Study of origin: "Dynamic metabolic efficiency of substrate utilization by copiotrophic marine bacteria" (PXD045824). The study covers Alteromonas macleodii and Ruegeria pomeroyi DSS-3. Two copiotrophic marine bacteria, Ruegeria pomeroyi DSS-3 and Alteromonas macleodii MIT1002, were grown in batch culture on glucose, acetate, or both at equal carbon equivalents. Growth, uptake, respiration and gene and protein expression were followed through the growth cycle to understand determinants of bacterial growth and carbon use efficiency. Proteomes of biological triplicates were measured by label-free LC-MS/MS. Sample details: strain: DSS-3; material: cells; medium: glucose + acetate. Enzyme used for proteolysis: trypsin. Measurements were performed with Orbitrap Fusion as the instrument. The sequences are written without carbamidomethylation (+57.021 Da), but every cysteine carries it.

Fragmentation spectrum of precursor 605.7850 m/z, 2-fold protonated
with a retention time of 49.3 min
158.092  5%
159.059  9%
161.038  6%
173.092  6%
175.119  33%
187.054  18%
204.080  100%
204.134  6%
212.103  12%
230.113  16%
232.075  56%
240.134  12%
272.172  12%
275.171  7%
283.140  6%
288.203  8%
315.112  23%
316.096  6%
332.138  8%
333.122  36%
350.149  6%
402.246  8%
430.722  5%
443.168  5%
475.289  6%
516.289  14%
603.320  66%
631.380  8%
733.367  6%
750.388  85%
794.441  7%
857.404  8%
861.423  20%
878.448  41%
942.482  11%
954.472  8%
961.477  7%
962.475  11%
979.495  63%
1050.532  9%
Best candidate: CATQFSNNIR, 99%
Modifications: only the fixed ones
Calculated monoisotopic mass: 1209.5561 Da
Precursor mass error: -0.5 ppm
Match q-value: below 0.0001
Order not shown by the fragments: none
Interpreted peaks: y1-NH3 at 158.092, internal AT at 173.092, y1 at 175.119, a2 at 204.080, internal TQ-H2O at 212.103, internal TQ at 230.113, b2 at 232.075, y2 at 288.203, b3-H2O at 315.112, b3 at 333.122, y3 at 402.246, y7-H2O++ at 430.722, b4-H2O at 443.168, y4 at 516.289, y5 at 603.320, y6-NH3 at 733.367, y6 at 750.388, y7-NH3 at 861.423, y7 at 878.448, y8-H2O at 961.477, y8-NH3 at 962.475, y8 at 979.495, y9 at 1050.532